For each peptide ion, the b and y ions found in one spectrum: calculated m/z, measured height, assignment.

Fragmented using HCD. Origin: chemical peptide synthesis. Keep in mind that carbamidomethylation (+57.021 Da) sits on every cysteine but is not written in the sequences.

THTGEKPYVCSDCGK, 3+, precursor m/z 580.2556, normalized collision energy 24
147.113 2 y1
204.134 1 y2
239.114 41 b2
340.162 6 b3
363.631 1 y6++
364.165 8 y3
376.190 1 b7++
413.165 1 y7++
457.722 4 b8++
479.192 1 y4
507.256 5 b9++
526.226 4 b5
543.223 8 y9++
566.224 4 y5
587.271 2 b10++
607.271 4 y10++
654.321 3 b6
671.792 1 y11++
688.301 6 b12++
700.303 18 y12++
726.255 11 y6
750.827 100 y13++
768.316 1 b13++
796.827 1 b14++
819.356 1 y14++
825.323 5 y7
988.386 2 y8
1013.505 1 b9
1085.439 7 y9

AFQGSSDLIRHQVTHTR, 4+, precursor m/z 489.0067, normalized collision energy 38
175.119 70 y1
207.116 6 y3++
219.113 32 b2
257.640 7 y4++
276.167 20 y2
371.204 5 y6++
383.220 5 y9+++
413.226 34 y3
420.914 10 y10+++
439.733 13 y7++
459.257 5 y11+++
514.267 78 b14+++
514.273 78 y4
517.278 9 y13+++
517.784 49 y8++
536.285 8 y14+++
574.326 88 y9++
613.342 51 y5
630.868 100 y10++
688.381 69 y11++
731.897 64 y12++
741.400 31 y6
775.413 29 y13++
803.924 35 y14++
878.459 29 y7

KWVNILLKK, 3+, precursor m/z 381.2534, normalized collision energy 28
147.113 25 y1
194.650 4 y3++
251.192 17 y4++
264.650 5 b4++
275.208 51 y2
307.734 5 y5++
315.182 4 b2
321.192 1 b5++
364.755 2 y6++
377.734 1 b6++
388.292 100 y3
414.250 16 b3
498.324 1 b8++
501.376 74 y4
507.329 14 y8++
528.293 37 b4
614.460 7 y5
641.377 38 b5
728.503 11 y6
754.461 2 b6
827.571 4 y7
867.545 1 b7

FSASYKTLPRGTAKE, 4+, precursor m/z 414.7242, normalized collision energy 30
148.060 75 y1
235.108 12 b2
253.477 1 y7+++
276.155 10 y2
306.145 1 b3
347.193 2 y3
367.552 3 y10+++
379.711 19 y7++
393.177 1 b4
421.907 8 y11+++
436.253 10 y8++
448.240 1 y4
450.917 39 y12+++
474.596 34 y13+++
486.777 32 y9++
498.263 14 b9++
503.607 100 y14+++
503.612 100 b14+++
505.262 2 y5
550.825 32 y10++
632.356 12 y11++
655.349 1 b12++
661.363 1 y6
675.872 22 y12++
711.391 2 y13++
758.416 17 y7
871.500 4 y8
972.547 12 y9
1100.642 2 y10

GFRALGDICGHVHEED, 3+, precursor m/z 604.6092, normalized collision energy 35
134.045 9 y1
205.097 2 b2
359.188 5 b7++
361.198 3 b3
411.672 2 y7++
432.235 3 b4
491.688 2 y8++
529.189 14 y4
545.319 3 b5
592.785 22 b11++
602.341 5 b6
642.319 6 b12++
710.849 5 b13++
717.368 100 b7
765.316 2 y6
775.370 4 b14++
822.338 8 y7
830.452 15 b8
982.368 6 y8
990.483 3 b9
1047.504 13 b10
1184.563 3 b11
1283.631 5 b12